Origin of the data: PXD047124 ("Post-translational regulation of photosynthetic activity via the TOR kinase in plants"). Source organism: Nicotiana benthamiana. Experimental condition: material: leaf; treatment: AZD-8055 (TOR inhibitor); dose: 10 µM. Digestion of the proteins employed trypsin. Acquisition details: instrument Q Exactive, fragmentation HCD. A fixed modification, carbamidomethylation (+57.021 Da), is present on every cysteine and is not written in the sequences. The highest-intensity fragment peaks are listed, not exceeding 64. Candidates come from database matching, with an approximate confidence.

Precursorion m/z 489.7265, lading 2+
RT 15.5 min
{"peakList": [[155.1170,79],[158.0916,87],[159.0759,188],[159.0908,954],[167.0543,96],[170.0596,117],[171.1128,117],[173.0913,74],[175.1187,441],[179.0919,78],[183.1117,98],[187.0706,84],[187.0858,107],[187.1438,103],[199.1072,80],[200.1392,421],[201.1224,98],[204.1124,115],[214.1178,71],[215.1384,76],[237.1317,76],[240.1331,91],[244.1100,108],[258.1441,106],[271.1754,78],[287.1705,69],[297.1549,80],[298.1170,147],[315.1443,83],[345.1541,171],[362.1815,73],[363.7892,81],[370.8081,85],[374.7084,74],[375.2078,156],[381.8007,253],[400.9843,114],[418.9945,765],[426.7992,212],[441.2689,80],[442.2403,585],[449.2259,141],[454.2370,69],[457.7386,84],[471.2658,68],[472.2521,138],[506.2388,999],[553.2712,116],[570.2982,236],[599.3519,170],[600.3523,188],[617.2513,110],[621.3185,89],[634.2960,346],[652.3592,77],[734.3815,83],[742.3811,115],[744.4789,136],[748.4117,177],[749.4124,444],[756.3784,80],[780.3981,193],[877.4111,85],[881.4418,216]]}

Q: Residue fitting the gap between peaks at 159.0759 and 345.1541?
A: A residue mass of 186.0793, that of tryptophan (W), matches the observed gap of 186.0782.

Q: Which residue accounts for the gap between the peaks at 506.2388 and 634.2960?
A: The spacing of 128.0572 matches glutamine (Q), whose residue mass is 128.0586.

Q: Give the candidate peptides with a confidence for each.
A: TGWQPM[Oxidation]SR
Posterior probability: 0.98
Close rivals: none found

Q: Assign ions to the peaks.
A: 158.0916 y1-NH3 | 159.0759 b2 | 159.0908 imm(W) | 175.1187 y1 | 345.1541 b3 | 442.2403 y4-CH4SO | 506.2388 y4 | 570.2982 y5-CH4SO | 634.2960 y5 | 756.3784 y6-CH4SO

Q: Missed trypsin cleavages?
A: No.